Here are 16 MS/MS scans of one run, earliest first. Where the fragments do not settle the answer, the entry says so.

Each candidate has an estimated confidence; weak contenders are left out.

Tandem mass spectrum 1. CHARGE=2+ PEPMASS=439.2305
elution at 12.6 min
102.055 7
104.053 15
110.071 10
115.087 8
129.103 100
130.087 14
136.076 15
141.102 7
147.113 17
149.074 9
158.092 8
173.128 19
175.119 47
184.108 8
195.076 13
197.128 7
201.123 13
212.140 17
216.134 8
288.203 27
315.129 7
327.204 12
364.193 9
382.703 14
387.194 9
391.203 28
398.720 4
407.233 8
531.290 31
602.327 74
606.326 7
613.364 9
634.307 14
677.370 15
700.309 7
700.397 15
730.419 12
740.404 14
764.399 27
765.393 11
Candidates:
1) M(ox)KANEIR	near certain
Calculated monoisotopic mass: 876.4487 Da
Share of listed intensity explained: 36%
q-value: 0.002
Residues whose order the peaks leave open: N4-E5
Peaks accounted for:
102.06 → immonium E
104.05 → immonium M
158.09 → y1-NH3+
175.12 → y1+
212.14 → b2-CH4SO+
288.20 → y2+
315.13 → ANE internal
407.23 → precursor-CH4SO++
531.29 → y4+
602.33 → y5+
730.42 → y6+

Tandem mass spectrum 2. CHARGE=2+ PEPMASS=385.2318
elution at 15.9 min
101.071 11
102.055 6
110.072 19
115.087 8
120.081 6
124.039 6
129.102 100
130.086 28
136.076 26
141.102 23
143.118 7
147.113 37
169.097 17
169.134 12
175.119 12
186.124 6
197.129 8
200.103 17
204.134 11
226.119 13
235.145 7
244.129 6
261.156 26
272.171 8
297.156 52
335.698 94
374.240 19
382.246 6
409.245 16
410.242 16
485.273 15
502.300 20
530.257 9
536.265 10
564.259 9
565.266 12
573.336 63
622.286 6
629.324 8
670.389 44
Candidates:
1) VPAQINK	near certain
Calculated monoisotopic mass: 768.4494 Da
Share of listed intensity explained: 74%
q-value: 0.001
Residues whose order the peaks leave open: none
Peaks accounted for:
101.07 → immonium Q
129.10 → y1-H2O+
130.09 → y1-NH3+
141.10 → PA-CO internal
147.11 → y1+
169.10 → PA internal
169.13 → a2+
197.13 → b2+
200.10 → AQ internal
244.13 → y2-NH3+
261.16 → y2+
297.16 → PAQ internal
335.70 → y6++
374.24 → y3+
410.24 → PAQI internal
485.27 → y4-NH3+
502.30 → y4+
573.34 → y5+
670.39 → y6+

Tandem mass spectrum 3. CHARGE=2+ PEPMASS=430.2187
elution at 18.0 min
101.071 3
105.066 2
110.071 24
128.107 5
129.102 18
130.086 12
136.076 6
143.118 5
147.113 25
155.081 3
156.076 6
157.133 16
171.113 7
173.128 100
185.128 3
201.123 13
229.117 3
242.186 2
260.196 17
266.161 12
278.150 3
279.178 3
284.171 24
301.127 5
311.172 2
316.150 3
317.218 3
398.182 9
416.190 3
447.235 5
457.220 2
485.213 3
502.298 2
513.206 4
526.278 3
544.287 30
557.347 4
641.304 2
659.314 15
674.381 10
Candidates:
1) SIDPYHK	near certain
Calculated monoisotopic mass: 858.4236 Da
Share of listed intensity explained: 75%
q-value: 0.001
Residues whose order the peaks leave open: S1-I2
Peaks accounted for:
110.07 → immonium H
129.10 → y1-H2O+
130.09 → y1-NH3+
136.08 → immonium Y
147.11 → y1+
173.13 → a2+
201.12 → b2+
229.12 → ID internal
266.16 → y2-H2O+
284.17 → y2+
301.13 → YH internal
316.15 → b3+
398.18 → PYH internal
447.24 → y3+
513.21 → DPYH internal
526.28 → y4-H2O+
544.29 → y4+
641.30 → y5-H2O+
659.31 → y5+

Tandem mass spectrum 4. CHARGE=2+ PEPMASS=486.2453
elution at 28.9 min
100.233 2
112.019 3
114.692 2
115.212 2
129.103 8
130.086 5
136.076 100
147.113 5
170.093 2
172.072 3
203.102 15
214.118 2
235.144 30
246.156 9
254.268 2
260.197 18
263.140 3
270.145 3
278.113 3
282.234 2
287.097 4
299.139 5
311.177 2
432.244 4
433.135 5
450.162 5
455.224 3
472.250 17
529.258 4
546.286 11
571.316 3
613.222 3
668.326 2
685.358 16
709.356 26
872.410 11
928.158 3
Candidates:
1) VYYNGDIK	near certain
Calculated monoisotopic mass: 970.4760 Da
Share of listed intensity explained: 70%
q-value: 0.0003
Residues whose order the peaks leave open: G5-D6
Peaks accounted for:
129.10 → y1-H2O+
130.09 → y1-NH3+
136.08 → immonium Y
147.11 → y1+
172.07 → NG internal
235.14 → a2+
260.20 → y2+
263.14 → b2+
278.11 → YN internal
287.10 → NGD internal
432.24 → y4+
450.16 → YNGD internal
529.26 → y5-NH3+
546.29 → y5+
709.36 → y6+
872.41 → y7+

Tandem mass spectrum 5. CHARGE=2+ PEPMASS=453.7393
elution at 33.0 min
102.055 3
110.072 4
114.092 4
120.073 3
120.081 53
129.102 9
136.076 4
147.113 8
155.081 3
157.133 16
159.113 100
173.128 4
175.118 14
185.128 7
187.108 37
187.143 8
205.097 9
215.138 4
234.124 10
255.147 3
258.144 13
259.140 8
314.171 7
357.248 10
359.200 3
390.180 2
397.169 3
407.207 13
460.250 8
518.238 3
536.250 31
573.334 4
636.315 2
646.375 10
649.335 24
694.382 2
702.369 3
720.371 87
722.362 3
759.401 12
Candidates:
1) SVAIEMTR	near certain
Calculated monoisotopic mass: 905.4641 Da
Share of listed intensity explained: 66%
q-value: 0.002
Residues whose order the peaks leave open: S1-V2, M6-T7
Peaks accounted for:
102.06 → immonium E
157.13 → AI-CO internal
159.11 → a2+
175.12 → y1+
185.13 → AI internal
187.11 → b2+
258.14 → b3+
259.14 → y2-NH3+
314.17 → AIE internal
390.18 → y3-NH3+
407.21 → y3+
518.24 → y4-H2O+
536.25 → y4+
649.34 → y5+
720.37 → y6+

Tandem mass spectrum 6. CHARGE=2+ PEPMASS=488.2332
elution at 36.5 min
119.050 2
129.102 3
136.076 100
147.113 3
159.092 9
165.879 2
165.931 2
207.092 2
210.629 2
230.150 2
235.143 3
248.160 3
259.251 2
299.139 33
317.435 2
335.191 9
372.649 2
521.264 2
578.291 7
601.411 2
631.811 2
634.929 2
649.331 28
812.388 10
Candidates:
1) YYAGWSTK	near certain
Calculated monoisotopic mass: 974.4498 Da
Share of listed intensity explained: 89%
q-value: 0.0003
Residues whose order the peaks leave open: none
Peaks accounted for:
129.10 → y1-H2O+
136.08 → immonium Y
147.11 → y1+
159.09 → immonium W
230.15 → y2-H2O+
248.16 → y2+
299.14 → a2+
335.19 → y3+
521.26 → y4+
578.29 → y5+
649.33 → y6+
812.39 → y7+

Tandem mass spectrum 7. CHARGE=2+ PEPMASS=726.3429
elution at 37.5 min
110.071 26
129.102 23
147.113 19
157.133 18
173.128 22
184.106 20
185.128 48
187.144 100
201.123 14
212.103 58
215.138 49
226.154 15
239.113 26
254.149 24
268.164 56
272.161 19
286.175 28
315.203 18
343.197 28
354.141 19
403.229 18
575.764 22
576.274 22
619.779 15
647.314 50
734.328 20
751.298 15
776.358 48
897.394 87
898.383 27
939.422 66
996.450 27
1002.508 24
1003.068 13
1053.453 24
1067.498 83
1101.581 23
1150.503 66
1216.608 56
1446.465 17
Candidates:
1) TLSPNYEAGSMGPK	near certain
Calculated monoisotopic mass: 1450.6762 Da
Share of listed intensity explained: 37%
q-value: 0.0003
Residues whose order the peaks leave open: T1-L2, G9-P13
Peaks accounted for:
129.10 → y1-H2O+
147.11 → y1+
187.14 → a2+
215.14 → b2+
226.15 → y2-H2O+
575.76 → y11++
576.27 → y6+
647.31 → y7+
776.36 → y8+
939.42 → y9+
1053.45 → y10+
1150.50 → y11+
Probable co-eluting peptide: IATVAVYTDDQQK, 2+, precursor 726.37. Ions: b2+ 185.13, b3+ 286.18, y3+ 403.23, y6+ 734.33, y7+ 897.39, y9+ 1067.50

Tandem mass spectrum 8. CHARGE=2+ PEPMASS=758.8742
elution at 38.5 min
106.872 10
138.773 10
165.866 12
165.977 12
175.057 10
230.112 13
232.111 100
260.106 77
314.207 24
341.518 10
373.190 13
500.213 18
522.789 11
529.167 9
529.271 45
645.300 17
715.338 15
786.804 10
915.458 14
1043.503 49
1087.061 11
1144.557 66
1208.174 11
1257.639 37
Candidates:
1) C(cam)VITGATVADGEAPR	very likely
Calculated monoisotopic mass: 1515.7351 Da
Share of listed intensity explained: 75%
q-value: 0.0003
Residues whose order the peaks leave open: C1-V2, G5-A6, T7-V8, A9-D10, G11-R15
Peaks accounted for:
230.11 → TGA internal
232.11 → a2+
260.11 → b2+
314.21 → VIT internal
373.19 → b3+
529.27 → y5+
715.34 → y7+
915.46 → y9+
1043.50 → y11+
1144.56 → y12+
1257.64 → y13+

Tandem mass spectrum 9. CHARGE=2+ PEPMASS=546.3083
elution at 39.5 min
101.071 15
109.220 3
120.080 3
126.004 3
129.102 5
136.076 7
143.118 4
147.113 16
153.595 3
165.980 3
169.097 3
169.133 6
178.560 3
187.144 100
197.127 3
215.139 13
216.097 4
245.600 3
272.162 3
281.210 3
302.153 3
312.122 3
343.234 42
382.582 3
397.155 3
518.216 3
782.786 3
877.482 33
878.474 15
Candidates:
1) TLGYTNVPVK	very likely
Calculated monoisotopic mass: 1090.6023 Da
Share of listed intensity explained: 72%
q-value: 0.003
Residues whose order the peaks leave open: T1-L2, Y4-V7, P8-V9
Peaks accounted for:
129.10 → y1-H2O+
136.08 → immonium Y
147.11 → y1+
187.14 → a2+
197.13 → b2-H2O+
215.14 → b2+
216.10 → TN internal
272.16 → b3+
343.23 → y3+
877.48 → y8+

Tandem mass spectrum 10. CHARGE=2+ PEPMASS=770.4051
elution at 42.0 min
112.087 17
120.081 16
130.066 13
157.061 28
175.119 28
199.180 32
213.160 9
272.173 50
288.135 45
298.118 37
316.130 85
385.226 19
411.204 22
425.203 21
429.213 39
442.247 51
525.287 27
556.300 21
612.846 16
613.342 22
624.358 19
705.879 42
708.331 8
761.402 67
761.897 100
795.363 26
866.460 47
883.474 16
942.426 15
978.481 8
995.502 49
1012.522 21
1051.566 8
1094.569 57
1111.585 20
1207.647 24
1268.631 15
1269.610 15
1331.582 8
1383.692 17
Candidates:
1) EWIVENQVNRPR	near certain
Calculated monoisotopic mass: 1538.7954 Da
Share of listed intensity explained: 82%
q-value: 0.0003
Residues whose order the peaks leave open: Q7-R10
Peaks accounted for:
112.09 → immonium R-NH3
175.12 → y1+
213.16 → IV internal
272.17 → y2+
288.14 → a2+
298.12 → b2-H2O+
316.13 → b2+
385.23 → y6++
411.20 → b3-H2O+
429.21 → b3+
442.25 → y7++
525.29 → y4-NH3+
556.30 → y9++
612.85 → y10++
613.34 → y10++ 13C
624.36 → y5-NH3+
705.88 → y11++
761.40 → precursor-H2O++
761.90 → precursor-NH3++
866.46 → y7-NH3+
883.47 → y7+
995.50 → y8-NH3+
1012.52 → y8+
1094.57 → y9-NH3+
1111.59 → y9+
1207.65 → y10-NH3+
1268.63 → b10+

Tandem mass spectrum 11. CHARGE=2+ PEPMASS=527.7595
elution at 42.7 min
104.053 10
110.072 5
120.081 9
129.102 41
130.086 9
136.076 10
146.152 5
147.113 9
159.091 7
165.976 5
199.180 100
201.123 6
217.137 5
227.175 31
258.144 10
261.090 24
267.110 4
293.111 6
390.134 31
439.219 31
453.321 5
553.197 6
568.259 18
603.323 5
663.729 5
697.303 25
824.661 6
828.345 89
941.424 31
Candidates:
1) LLMEEYEK	near certain
Calculated monoisotopic mass: 1053.5052 Da
Share of listed intensity explained: 88%
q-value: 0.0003
Residues whose order the peaks leave open: Y6-E7
Peaks accounted for:
104.05 → immonium M
129.10 → y1-H2O+
130.09 → y1-NH3+
136.08 → immonium Y
147.11 → y1+
199.18 → a2+
227.18 → b2+
258.14 → y2-H2O+
261.09 → ME internal
293.11 → EY internal
390.13 → MEE internal
439.22 → y3+
553.20 → MEEY internal
568.26 → y4+
697.30 → y5+
828.35 → y6+
941.42 → y7+

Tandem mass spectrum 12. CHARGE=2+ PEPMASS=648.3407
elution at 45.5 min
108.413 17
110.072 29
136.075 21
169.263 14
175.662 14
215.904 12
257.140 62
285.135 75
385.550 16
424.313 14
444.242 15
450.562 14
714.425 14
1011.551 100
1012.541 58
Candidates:
1) HFPAELPVTER	toss-up
Peaks accounted for:
110.07 → immonium H
257.14 → a2+
285.14 → b2+
714.43 → y6+
1011.55 → y9+

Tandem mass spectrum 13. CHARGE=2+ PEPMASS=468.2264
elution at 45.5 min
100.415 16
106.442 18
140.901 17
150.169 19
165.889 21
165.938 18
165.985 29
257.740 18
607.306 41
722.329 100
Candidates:
1) GGVDGLMMR	very likely
Calculated monoisotopic mass: 934.4365 Da
Share of listed intensity explained: 48%
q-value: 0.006
Residues whose order the peaks leave open: G1-V3, G5-R9
Peaks accounted for:
607.31 → y5+
722.33 → y6+

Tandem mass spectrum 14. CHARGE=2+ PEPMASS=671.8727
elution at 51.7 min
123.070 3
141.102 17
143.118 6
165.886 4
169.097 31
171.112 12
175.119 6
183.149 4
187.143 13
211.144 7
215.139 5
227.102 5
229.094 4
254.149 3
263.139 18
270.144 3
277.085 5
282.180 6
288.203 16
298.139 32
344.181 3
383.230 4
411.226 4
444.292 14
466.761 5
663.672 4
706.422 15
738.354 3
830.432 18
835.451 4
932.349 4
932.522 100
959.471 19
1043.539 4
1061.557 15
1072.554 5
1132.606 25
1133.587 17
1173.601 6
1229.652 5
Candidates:
1) IPAEPEYVGIVR	near certain
Calculated monoisotopic mass: 1341.7293 Da
Share of listed intensity explained: 71%
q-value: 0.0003
Residues whose order the peaks leave open: P5-E6, Y7-V8, G9-V11
Peaks accounted for:
141.10 → PA-CO internal
143.12 → GI-CO internal
169.10 → PA internal
171.11 → GI internal
175.12 → y1+
183.15 → a2+
211.14 → b2+
227.10 → EP internal
263.14 → YV internal
282.18 → b3+
298.14 → PAE internal
383.23 → a4+
411.23 → b4+
444.29 → y4+
466.76 → y8++
706.42 → y6+
932.52 → y8+
1043.54 → y9-H2O+
1061.56 → y9+
1132.61 → y10+
1229.65 → y11+

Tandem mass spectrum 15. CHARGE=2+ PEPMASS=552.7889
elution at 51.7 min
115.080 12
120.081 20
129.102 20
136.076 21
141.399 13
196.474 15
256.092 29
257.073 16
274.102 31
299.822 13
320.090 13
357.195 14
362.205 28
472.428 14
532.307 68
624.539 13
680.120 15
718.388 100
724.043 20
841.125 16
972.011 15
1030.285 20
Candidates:
1) GDTLWGISQK	very likely
Calculated monoisotopic mass: 1103.5611 Da
Share of listed intensity explained: 53%
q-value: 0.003
Residues whose order the peaks leave open: G1-T3, G6-I7, S8-K10
Peaks accounted for:
129.10 → y1-H2O+
256.09 → b3-H2O+
274.10 → b3+
362.21 → y3+
532.31 → y5+
718.39 → y6+

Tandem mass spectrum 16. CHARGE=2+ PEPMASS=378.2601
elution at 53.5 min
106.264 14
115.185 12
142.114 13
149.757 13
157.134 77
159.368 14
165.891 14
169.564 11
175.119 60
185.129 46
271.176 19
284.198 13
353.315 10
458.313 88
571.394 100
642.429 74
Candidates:
1) LAIGLLR	very likely
Calculated monoisotopic mass: 754.5065 Da
Share of listed intensity explained: 83%
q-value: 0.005
Residues whose order the peaks leave open: G4-L6
Peaks accounted for:
157.13 → a2+
175.12 → y1+
185.13 → b2+
271.18 → y2-NH3+
284.20 → IGL internal
458.31 → y4+
571.39 → y5+
642.43 → y6+

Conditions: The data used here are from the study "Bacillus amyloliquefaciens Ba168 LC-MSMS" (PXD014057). The analysed material came from Bacillus amyloliquefaciens. Recorded for this sample: strain: Ba168 (CGMCC 6462); material: culture supernatant proteins; medium: inorganic nitrogen medium (glucose, ammonium sulfate); time: 72 h; extract: ammonium sulfate precipitate, tryptic digest. Enzymatic digestion was performed using trypsin. MS instrument: Q Exactive.